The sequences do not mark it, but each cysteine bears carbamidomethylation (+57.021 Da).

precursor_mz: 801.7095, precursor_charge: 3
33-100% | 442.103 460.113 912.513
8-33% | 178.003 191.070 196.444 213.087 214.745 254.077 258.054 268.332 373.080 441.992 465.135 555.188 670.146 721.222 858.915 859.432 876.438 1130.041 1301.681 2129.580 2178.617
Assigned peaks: {"912.513": "y8", "1301.681": "y11 +QNF", "258.054": "b2 +CN[-17.0265]", "373.080": "b3 +D", "460.113": "b4 +S", "442.103": "b4-H2O", "555.188": "b5-H2O"}
Ranked matches:
- CN[-17.0265]DSLDDTVVQNFPQIQEGLK	40%
- something unlisted	60%

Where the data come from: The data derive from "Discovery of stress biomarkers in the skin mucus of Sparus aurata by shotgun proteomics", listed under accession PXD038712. Sample organism: Sparus aurata. Peptides were produced with trypsin as the protease. Recorded on Q Exactive.